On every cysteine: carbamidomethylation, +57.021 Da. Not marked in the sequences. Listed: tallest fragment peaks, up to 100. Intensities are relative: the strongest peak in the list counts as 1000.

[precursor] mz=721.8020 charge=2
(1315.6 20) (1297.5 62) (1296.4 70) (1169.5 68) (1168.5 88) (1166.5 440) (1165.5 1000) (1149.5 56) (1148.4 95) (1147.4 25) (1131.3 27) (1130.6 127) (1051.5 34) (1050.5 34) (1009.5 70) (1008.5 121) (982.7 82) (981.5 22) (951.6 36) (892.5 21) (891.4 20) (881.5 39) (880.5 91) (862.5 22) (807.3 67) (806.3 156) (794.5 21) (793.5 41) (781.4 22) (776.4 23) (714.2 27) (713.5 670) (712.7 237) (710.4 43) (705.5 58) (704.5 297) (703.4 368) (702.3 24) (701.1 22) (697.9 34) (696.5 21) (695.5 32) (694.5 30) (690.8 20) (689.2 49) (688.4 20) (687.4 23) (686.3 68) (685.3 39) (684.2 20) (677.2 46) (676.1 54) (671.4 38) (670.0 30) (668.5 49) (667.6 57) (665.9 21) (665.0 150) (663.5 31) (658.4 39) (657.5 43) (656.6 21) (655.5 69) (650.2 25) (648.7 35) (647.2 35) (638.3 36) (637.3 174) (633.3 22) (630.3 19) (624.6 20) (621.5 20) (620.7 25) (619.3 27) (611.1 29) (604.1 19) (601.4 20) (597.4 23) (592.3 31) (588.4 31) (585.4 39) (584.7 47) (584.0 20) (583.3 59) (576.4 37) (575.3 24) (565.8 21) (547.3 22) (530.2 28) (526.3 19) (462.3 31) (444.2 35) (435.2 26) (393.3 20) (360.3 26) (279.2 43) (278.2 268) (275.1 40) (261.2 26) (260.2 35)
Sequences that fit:
1. NCCGASRPFDMK (99%)
PTMs: only the fixed ones | Precursor error: -0.4 ppm | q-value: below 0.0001 | Stretches of unproven order: P8-F9
Labelled peaks:
y2	278.2
y5	637.3
y6	793.5
y7	880.5
y8	951.6
y9	1008.5
y10	1168.5
y11^2	665.0
b2	275.1
b3	435.2
b6	650.2
b7	806.3
b9	1050.5
b10	1165.5
b11	1296.4
y2-H2O	260.2
y5-H2O	619.3
y6-NH3	776.4
b6-NH3	633.3
b10-H2O	1147.4
b10-NH3	1148.4
precursor-H2O^2	712.7
y5+i	638.3
y6+i	794.5
b7+i	807.3
y7+i	881.5
y9+i	1009.5
b10-NH3+i	1149.5
b10+i	1166.5
y10+i	1169.5
b11+i	1297.5

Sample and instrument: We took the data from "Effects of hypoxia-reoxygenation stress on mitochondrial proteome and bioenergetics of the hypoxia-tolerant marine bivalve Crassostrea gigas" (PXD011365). The biological source of the sample is Magallana gigas. Conditions of this sample: material: gill mitochondria; extract: phosphoprotein-enriched mitochondrial proteins. Protein cleavage by trypsin. Low-resolution MS/MS; allow 0.5 m/z on fragment masses.